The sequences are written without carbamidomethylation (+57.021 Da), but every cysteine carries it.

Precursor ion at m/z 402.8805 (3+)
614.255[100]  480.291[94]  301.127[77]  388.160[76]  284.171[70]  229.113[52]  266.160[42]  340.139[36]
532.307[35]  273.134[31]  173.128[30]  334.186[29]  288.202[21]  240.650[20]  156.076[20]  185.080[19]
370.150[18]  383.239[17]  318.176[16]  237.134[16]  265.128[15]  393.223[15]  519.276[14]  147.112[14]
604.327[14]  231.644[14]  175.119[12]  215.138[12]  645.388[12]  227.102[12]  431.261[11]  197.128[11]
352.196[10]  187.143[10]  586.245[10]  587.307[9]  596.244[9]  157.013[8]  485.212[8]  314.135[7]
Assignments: y1 +K at 147.112; y2 +H at 284.171; y3 +V at 383.239; y4 +P at 480.291; y4 2+ at 240.650; b2 +HY at 301.127; b3 +S at 388.160; b4 +P at 485.212; b5 +E at 614.255; y2-H2O at 266.160; b3-H2O at 370.150; b5-H2O at 596.244; a2 at 273.134; int(PV) at 197.128; int(PE) at 227.102; int(VH) at 237.134; int(SPE) at 314.135; int(PVH) at 334.186
Rank 1: HYSPEIPVHK (high, 99%)
Molecular formula: C56H83N15O15
Calculated monoisotopic mass: 1205.6193 Da
Precursor error: +0.3 ppm
Share of listed intensity explained: 62%
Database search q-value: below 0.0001
Stretches of unproven order: H1-Y2
Probably co-isolated: GTITINGK, 2+, precursor 402.23. Ions: y3 at 318.176; y4 at 431.261; y5 at 532.307; y6 at 645.388

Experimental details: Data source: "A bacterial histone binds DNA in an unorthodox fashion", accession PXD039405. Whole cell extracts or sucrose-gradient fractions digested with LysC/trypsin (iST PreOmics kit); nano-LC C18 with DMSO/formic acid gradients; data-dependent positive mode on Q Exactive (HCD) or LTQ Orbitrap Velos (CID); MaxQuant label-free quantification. Conditions of this sample: organism: Bdellovibrio bacteriovorus; material: cells; extract: whole cell extract; method: Q Exactive, HCD, 120 min gradient. Enzymatic digestion was performed using trypsin. Fragmentation type: HCD.